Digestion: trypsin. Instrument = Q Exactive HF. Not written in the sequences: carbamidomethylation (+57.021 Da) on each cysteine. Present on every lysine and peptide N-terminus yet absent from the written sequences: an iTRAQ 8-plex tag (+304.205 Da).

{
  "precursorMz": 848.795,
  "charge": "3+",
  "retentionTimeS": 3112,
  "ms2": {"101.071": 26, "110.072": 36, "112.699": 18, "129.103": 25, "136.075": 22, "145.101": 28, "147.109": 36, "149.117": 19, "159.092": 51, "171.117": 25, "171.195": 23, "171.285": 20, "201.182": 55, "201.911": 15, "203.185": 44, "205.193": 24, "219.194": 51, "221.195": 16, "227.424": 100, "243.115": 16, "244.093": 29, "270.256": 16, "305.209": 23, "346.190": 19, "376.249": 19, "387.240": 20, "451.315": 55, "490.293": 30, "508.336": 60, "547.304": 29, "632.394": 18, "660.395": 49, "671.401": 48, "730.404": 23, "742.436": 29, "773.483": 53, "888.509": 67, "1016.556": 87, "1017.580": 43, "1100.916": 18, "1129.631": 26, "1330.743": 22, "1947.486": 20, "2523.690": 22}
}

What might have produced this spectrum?
GQGLLDQISNQASWAYGK (very strong, 99%)

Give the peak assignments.
101.071 imm. Q
136.075 imm. Y
159.092 imm. W
244.093 internal-DQ
305.209 cleaved tag
451.315 y1
490.293 b2
508.336 y2
547.304 b3
660.395 b4
671.401 y3
742.436 y4
773.483 b5
888.509 b6
1016.556 b7
1129.631 b8
1330.743 b10